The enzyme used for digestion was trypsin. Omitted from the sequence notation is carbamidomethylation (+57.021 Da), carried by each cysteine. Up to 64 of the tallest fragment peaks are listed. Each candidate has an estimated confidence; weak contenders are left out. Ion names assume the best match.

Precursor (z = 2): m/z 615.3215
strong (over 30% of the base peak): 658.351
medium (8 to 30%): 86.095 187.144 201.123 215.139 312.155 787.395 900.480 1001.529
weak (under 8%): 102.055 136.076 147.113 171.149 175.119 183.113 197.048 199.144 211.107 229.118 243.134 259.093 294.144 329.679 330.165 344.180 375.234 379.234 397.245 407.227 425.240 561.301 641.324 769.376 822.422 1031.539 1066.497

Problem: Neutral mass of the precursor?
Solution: 1228.628 Da; that is (m/z − 1.00728) times 2.

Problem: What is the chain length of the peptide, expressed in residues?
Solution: 11 residues.

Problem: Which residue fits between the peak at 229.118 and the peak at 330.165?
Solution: The interval measures 101.047 and matches threonine (T), residue mass 101.048.

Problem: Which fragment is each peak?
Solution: imm. L/I 86.10 | a1 102.06 | y1 175.12 | internal TL-CO 187.14 | a2 201.12 | b2-H2O 211.11 | internal TL 215.14 | b2 229.12 | internal LE 243.13 | b3-H2O 312.16 | y6^2+ 329.68 | b3 330.17 | internal TLE 344.18 | y3 375.23 | b4-H2O 425.24 | y5 561.30 | y6-NH3 641.32 | y6 658.35 | y7-H2O 769.38 | y7 787.40 | y8 900.48 | y9 1001.53

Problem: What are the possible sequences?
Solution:
1. EVTLEPGETVR [0.99]

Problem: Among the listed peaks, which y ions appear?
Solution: y1, y3, y5, y6, y7, y8 and y9.